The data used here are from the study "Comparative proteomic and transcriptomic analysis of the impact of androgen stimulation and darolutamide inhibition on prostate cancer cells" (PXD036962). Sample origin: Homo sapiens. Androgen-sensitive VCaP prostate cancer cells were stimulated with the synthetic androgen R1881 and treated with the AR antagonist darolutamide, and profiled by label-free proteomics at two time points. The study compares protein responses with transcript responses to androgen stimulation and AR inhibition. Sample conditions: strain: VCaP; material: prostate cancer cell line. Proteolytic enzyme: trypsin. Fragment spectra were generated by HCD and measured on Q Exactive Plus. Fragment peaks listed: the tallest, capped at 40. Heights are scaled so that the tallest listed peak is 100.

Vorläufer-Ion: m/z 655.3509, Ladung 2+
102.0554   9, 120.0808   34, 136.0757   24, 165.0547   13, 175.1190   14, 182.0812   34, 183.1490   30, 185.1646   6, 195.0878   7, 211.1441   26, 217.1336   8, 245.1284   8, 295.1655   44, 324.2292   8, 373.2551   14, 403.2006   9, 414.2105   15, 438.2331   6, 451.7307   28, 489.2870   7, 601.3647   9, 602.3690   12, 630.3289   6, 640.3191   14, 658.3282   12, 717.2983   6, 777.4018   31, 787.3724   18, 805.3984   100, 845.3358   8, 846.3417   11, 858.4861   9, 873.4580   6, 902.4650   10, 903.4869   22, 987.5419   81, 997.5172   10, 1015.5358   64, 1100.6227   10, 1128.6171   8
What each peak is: 182.0812 is y1 +Y, 295.1655 is y2 +L, 414.2105 is b3 +EQR, 658.3282 is b5 +PF, 805.3984 is b6 +F, 403.2006 is b6(2+), 902.4650 is b7 +P, 451.7307 is b7(2+), 1015.5358 is b8 +I, 1128.6171 is b9 +L, 640.3191 is b5-H2O, 997.5172 is b8-H2O, 102.0554 is a1, 777.4018 is a6, 987.5419 is a8, 1100.6227 is a9, 183.1490 is int. PI-CO, 211.1441 is int. PI, 217.1336 is int. PF-CO, 245.1284 is int. PF, 324.2292 is int. PIL, 120.0808 is imm. F, 136.0757 is imm. Y
Likeliest peptide: EQRPFFPILY (secure)
Elemental formula: C65H92N14O15
Share of listed intensity explained: 78%
Backbone bonds with an ion: 6 of 9
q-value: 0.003
Precursor neutral mass: 1308.687 Da
Cleavage: one end was not made by the enzyme
Stretches of unproven order: E1-R3, P4-F5